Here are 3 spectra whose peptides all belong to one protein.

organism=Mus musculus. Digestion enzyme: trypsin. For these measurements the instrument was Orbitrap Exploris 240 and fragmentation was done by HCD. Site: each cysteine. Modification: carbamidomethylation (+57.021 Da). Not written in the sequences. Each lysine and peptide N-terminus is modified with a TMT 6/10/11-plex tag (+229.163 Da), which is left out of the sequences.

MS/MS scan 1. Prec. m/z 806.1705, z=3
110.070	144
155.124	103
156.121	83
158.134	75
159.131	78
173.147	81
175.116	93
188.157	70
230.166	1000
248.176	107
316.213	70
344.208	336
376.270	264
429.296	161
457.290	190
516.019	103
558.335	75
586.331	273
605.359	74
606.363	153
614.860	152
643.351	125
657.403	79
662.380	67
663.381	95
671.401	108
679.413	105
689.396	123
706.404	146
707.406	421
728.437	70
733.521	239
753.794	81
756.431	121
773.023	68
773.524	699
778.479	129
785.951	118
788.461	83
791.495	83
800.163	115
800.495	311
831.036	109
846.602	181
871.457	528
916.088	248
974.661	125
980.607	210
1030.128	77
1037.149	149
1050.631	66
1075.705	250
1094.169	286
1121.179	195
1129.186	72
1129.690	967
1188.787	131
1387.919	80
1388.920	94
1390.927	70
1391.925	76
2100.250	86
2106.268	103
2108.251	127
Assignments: y1 (376.27), y2 (733.52), y3 (846.60), y4 (974.66), y5 (1075.71), y6 (1188.79), y7^2 (773.52), y8^2 (831.04), y10^2 (916.09), y11^2 (980.61), y12^2 (1037.15), b1 (344.21), b2 (457.29), b3 (586.33), b4 (643.35), b5 (756.43), b6 (871.46), b7^2 (614.86), b8^2 (671.40), b10^2 (785.95), a1 (316.21), a2 (429.30), a3 (558.34), a5 (728.44), p-18^3 (800.16), p-17^3 (800.50), intact tag (230.17)
Putative IDs:
#1 NIEGIDKLTQLKK: 99%

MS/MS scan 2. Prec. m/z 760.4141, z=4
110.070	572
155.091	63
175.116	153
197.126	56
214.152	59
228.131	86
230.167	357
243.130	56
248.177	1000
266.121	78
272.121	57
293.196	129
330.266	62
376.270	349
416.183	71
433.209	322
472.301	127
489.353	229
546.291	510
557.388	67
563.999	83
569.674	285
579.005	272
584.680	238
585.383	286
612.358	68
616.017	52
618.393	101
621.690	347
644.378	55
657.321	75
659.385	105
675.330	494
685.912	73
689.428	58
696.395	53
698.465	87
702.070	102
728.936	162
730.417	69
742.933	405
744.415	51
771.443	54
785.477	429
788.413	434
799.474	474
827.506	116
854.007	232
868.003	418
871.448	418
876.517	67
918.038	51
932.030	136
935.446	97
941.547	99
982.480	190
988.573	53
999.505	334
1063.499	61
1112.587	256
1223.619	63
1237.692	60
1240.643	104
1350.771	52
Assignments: y1 (175.12), y4 (433.21), y5 (546.29), y6 (675.33), y7 (788.41), y8 (935.45), y9 (1063.50), b8^2 (685.91), b9^2 (742.93), b10^2 (799.47), b11^2 (868.00), b11^3 (579.01), b12^2 (932.03), b12^3 (621.69), b13^2 (988.57), b13^3 (659.39), b14^3 (702.07), y4-17 (416.18), y6-18 (657.32), y8-64 (871.45), y9-64 (999.51), y10-64 (1112.59), y11-64 (1240.64), p-64^4 (744.42), int. NI (228.13), int. IE (243.13), int. HQ (266.12), int. NK (472.30), int. NKI (585.38), H immonium (110.07), intact tag (230.17)
Putative IDs:
#1 INKIENISNLHQLQM[+15.9949]LELGSNR: 99%

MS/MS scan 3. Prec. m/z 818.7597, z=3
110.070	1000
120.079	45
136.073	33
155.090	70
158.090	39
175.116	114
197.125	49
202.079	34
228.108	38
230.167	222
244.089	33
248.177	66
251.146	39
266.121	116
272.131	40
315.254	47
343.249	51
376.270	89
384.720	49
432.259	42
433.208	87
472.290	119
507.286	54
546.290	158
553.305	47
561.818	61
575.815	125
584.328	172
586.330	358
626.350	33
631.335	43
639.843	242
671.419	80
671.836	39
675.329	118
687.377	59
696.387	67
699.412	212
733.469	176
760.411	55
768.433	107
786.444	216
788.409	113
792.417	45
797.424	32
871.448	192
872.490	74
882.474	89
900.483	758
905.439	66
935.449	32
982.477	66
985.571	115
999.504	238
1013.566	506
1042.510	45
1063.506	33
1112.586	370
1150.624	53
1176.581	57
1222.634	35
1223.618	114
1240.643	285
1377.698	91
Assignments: y1 (175.12), y4 (433.21), y5 (546.29), y6 (675.33), y7 (788.41), y8 (935.45), y9 (1063.51), y10 (1176.58), b1 (343.25), b2 (472.29), b3 (586.33), b4 (699.41), b5 (786.44), b6 (900.48), b7 (1013.57), b8 (1150.62), b8^2 (575.82), b9^2 (639.84), b10^2 (696.39), b11^2 (760.41), y1-17 (158.09), y2-17 (272.13), y8-64 (871.45), y9-64 (999.50), y10-64 (1112.59), y11-64 (1240.64), y12-64 (1377.70), b5-18 (768.43), b6-18 (882.47), b9-17^2 (631.34), b10-18^2 (687.38), a1 (315.25), a4 (671.42), a6 (872.49), a7 (985.57), p-64^3 (797.42), int. SN (202.08), int. EN (244.09), int. LH (251.15), int. HQ (266.12), H immonium (110.07), intact tag (230.17)
Putative IDs:
#1 IENISNLHQLQM[+15.9949]LELGSNR: 99%

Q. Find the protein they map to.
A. Protein phosphatase 1 regulatory subunit 7 (Ppp1r7, Q3UM45).

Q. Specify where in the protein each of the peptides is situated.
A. NIEGIDKLTQLKK (157-169), INKIENISNLHQLQMLELGSNR (177-198), IENISNLHQLQMLELGSNR (180-198).

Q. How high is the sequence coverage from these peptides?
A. The sequence coverage is 35 of 361 residues, equal to 10%.